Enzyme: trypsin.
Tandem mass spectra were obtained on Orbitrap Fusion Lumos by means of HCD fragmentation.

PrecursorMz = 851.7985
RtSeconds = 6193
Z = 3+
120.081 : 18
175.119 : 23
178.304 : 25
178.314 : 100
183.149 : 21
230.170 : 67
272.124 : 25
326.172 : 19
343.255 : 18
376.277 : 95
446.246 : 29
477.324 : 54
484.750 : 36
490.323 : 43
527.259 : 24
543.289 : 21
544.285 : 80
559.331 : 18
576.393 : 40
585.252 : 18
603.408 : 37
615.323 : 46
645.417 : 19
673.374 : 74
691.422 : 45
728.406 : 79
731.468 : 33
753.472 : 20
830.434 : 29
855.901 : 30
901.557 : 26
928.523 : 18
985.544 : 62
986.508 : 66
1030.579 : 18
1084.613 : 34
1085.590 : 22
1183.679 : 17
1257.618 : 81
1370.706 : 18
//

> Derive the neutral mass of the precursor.
2552.374 Da, i.e. (m/z − 1.00728) × 3.

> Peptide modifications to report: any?
Yes, as follows: a TMT 6/10/11-plex tag on the N-terminus and deamidation on N2.

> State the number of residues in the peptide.
It has 23 residues.

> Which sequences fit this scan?
1. [TMT6plex]-TN[Deamidated]LNPSEVGDIVVGTVLAPGSQR [very high]

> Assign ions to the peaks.
175.119	y1
544.285	y5
615.323	y6
728.406	y7
928.523	y9
985.544	y10
1084.613	y11
1183.679	y12
446.246	b2
559.331	b3
673.374	b4
986.508	b7
1257.618	b10
1370.706	b11
527.259	y5-NH3
272.124	int. VGD
585.252	int. PSEVGD
230.170	whole tag

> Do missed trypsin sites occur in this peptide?
None present.

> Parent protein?
3-ketoacyl-CoA thiolase 2, peroxisomal (PED1, Q56WD9), residues 90 to 112.

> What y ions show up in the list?
y1, y5, y6, y7, y9, y10, y11 and y12.